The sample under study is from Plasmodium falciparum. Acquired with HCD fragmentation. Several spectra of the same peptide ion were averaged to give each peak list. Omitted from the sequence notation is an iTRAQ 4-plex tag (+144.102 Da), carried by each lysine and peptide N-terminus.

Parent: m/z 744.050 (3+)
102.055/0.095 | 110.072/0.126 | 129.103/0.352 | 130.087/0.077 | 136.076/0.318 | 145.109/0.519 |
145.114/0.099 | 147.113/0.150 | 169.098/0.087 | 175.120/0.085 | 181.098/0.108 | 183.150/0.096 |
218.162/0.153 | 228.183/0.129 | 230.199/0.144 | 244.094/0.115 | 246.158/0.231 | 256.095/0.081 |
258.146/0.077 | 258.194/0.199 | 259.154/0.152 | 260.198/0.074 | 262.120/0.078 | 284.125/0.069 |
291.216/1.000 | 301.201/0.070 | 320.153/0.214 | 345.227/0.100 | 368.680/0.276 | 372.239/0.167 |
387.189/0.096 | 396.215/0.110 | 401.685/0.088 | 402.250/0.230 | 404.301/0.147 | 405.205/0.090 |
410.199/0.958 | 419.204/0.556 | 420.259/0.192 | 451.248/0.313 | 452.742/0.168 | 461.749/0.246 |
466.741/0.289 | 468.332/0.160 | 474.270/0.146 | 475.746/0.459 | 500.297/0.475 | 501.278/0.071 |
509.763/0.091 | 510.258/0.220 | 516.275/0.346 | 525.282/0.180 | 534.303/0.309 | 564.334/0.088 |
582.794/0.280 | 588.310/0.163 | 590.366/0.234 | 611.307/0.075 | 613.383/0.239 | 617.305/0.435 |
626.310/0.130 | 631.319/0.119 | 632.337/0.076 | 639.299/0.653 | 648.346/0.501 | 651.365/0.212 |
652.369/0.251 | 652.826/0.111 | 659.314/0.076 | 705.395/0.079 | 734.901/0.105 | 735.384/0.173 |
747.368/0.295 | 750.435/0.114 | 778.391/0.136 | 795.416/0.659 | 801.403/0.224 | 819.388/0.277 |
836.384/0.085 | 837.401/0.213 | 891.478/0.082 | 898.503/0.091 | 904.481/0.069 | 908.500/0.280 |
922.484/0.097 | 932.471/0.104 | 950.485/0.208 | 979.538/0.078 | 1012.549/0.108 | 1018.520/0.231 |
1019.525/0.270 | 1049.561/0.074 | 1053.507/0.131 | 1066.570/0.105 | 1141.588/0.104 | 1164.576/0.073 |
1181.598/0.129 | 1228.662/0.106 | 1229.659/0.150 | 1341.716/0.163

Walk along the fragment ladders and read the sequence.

With a charge of 3+, the precursor at m/z 744.050 amounts to 2229.128 Da as a neutral molecule.

y ions, from the C-terminus, starting at water plus a proton (19.018):
y1 291.216: +272.198 = K(+144.10)
y2 420.259: +129.043 = E
y3 534.303: +114.044 = N
y4 648.346: +114.043 = N
y5 795.416: +147.070 = F
y6 908.500: +113.084 = L/I
y7 979.538: +71.038 = A
y8 1066.570: +87.032 = S
y9 1181.598: +115.028 = D
From the final y ion to the whole peptide (MH+): 1048.54 = a gap of unknown composition

Beginning at a proton (1.007), read the b ions from the N-terminus:
b1 259.154: +258.147 = N with the terminal +144.10
b2 396.215: +137.061 = H
b3 510.258: +114.043 = N
b4 639.299: +129.041 = E
b6 837.401: +198.102 = a gap consistent with P + T
b7 950.485: +113.084 = L/I
b8 1049.561: +99.076 = V
b9 1164.576: +115.015 = D

Result: NHNE{198.102}LVDSALFNNEK, incomplete where a mass is shown. I and L are not distinguished.

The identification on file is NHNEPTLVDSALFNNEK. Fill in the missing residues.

The gap of 198.102 is PT, calculated 198.100.
Its calculated mass is 2229.127 Da, and the precursor gives 2229.128.

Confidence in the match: firm, 99%
Matched peaks:
291.216	y1 +K
420.259	y2 +E
534.303	y3 +N
648.346	y4 +N
795.416	y5 +F
908.500	y6 +L
979.538	y7 +A
1066.570	y8 +S
1181.598	y9 +D
259.154	b1 +N
396.215	b2 +H
510.258	b3 +N
639.299	b4 +E
320.153	b4 2+
368.680	b5 2+ +P
837.401	b6 +T
419.204	b6 2+
950.485	b7 +L
475.746	b7 2+
1049.561	b8 +V
525.282	b8 2+
1164.576	b9 +D
582.794	b9 2+
626.310	b10 2+ +S
402.250	y2-H2O
631.319	y4-NH3
778.391	y5-NH3
891.478	y6-NH3
819.388	b6-H2O
410.199	b6-H2O 2+
932.471	b7-H2O
466.741	b7-H2O 2+
617.305	b10-H2O 2+
652.826	b11-H2O 2+
611.307	a4
922.484	a7
244.094	internal NE
262.120	internal FN
387.189	internal DSAL
102.055	imm E
110.072	imm H
145.109	cleaved tag